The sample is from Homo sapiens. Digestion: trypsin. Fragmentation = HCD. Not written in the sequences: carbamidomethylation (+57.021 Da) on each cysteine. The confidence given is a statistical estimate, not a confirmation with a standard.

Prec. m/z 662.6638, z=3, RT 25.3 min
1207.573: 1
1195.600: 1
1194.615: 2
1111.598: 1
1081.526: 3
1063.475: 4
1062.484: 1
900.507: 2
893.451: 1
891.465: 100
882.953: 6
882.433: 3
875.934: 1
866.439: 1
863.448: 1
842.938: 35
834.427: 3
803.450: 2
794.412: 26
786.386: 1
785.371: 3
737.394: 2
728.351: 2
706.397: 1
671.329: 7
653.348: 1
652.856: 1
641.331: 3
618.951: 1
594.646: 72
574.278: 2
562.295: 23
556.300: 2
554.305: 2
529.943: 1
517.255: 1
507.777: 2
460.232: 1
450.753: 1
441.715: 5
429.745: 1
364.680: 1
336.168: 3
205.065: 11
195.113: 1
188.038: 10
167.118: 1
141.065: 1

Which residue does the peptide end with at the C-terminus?
R (arginine).

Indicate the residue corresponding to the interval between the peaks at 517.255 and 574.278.
For a gap of 57.023, the match is glycine (G), with residue mass 57.021.

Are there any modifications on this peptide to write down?
Yes, report oxidation on M2 and methylation on R7.

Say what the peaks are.
y4: 460.232
y5 +G: 517.255
y6 +G: 574.278
y7 +P: 671.329
y7^2: 336.168
y8 +G: 728.351
y8^2: 364.680
y9 +G: 785.371
y10 +P: 882.433
y10^2: 441.715
y15: 1207.573
y18^2 +PLR[Methyl]: 794.412
y19^2 +P: 842.938
y19^3: 562.295
y20^2 +P: 891.465
y20^3: 594.646
b2 +GM[Oxidation]: 205.065
y19-NH3^2: 834.427
y20-NH3^2: 882.953
b2-CH4SO: 141.065
prec-CH4SO^3: 641.331
int(PP-CO): 167.118
int(PP): 195.113

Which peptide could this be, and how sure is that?
GM[Oxidation]PPPLR[Methyl]GGPGGPGGPGGPMGR
Match confidence: high
Other possibilities: -